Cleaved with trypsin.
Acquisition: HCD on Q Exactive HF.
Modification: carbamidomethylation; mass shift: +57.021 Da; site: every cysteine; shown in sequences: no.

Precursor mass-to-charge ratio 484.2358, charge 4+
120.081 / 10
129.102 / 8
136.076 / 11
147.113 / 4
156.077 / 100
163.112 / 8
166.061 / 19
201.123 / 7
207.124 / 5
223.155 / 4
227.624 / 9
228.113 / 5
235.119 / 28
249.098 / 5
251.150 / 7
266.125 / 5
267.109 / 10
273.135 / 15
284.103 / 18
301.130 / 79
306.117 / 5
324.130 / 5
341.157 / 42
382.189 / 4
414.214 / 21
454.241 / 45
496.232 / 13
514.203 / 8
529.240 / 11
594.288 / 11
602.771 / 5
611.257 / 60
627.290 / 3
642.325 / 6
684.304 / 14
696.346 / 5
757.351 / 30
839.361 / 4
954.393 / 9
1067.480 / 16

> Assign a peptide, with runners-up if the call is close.
YHIDLDPHFNDILGQH (99%)

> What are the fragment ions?
Imm-F = 120.081 | Imm-Y = 136.076 | y1 = 156.077 | int(PH-28) = 207.124 | int(HI-28) = 223.155 | y4^2+ = 227.624 | int(PH) = 235.119 | int(HI) = 251.150 | y2-18 = 266.125 | y2-17 = 267.109 | a2 = 273.135 | b2 = 301.130 | y3-17 = 324.130 | y3 = 341.157 | int(PHF) = 382.189 | b3 = 414.214 | y4 = 454.241 | b8^2+ = 496.232 | int(HFND) = 514.203 | b4 = 529.240 | int(PHFND) = 611.257 | b5 = 642.325 | b11^2+ = 684.304 | b6 = 757.351

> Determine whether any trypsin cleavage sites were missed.
None were missed.

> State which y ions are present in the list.
y1, y3 and y4.

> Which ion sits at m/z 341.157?
The identity of the m/z 341.157 peak is y3: the last 3 residues (GQH), charge 1+.

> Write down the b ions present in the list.
b2, b3, b4, b5, b6, b8 and b11.